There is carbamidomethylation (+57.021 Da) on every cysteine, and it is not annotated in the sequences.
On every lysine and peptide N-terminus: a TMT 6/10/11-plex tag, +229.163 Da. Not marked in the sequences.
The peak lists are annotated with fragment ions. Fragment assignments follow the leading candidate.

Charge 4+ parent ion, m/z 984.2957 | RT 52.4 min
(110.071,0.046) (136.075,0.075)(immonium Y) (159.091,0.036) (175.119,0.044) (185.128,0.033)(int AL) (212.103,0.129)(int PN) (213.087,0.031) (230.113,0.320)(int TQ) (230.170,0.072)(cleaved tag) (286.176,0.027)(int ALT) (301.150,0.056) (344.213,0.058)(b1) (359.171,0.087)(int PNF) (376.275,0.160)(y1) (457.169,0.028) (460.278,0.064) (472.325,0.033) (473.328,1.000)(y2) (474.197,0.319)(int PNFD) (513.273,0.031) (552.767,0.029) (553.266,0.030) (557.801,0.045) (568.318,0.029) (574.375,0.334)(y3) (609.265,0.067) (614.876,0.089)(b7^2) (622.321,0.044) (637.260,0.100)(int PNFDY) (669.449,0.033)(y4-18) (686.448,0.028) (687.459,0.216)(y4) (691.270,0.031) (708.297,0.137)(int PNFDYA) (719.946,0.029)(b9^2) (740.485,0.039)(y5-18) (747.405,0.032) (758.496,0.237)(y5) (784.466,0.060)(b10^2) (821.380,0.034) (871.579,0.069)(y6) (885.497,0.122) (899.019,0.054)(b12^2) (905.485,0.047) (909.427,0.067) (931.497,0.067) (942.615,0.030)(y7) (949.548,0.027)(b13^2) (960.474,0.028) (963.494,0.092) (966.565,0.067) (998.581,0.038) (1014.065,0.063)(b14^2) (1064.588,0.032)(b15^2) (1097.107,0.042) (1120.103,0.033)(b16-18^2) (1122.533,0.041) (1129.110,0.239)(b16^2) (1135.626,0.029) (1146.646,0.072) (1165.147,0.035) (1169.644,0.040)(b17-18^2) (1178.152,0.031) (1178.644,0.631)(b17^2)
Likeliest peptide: NPALVM[+15.9949]KPIETQTETEVPNFDYAIALTPK - 99%
Mods: oxidation on M6
Chemical formula: C170[13C]12H292N37[15N]3O53S
Monoisotopic mass: 3933.1418 Da
Precursor mass error: +3.0 ppm
Matched intensity: 76%
Bond coverage: 17 of 28
Organism: Oceanidesulfovibrio marinus
Neutral mass: 3933.154 Da
Order not fixed by the main ion series: P2-K7, P8-I9, T11-Q12, P18-Y22

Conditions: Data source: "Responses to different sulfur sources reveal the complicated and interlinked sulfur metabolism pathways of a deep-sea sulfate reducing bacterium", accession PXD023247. The sample was prepared from Oceanidesulfovibrio marinus. Recorded for this sample: run type: fraction series; strain: CS1; material: cells. Digestion protease: trypsin. The spectra come from Q Exactive Plus, and fragmentation was by HCD.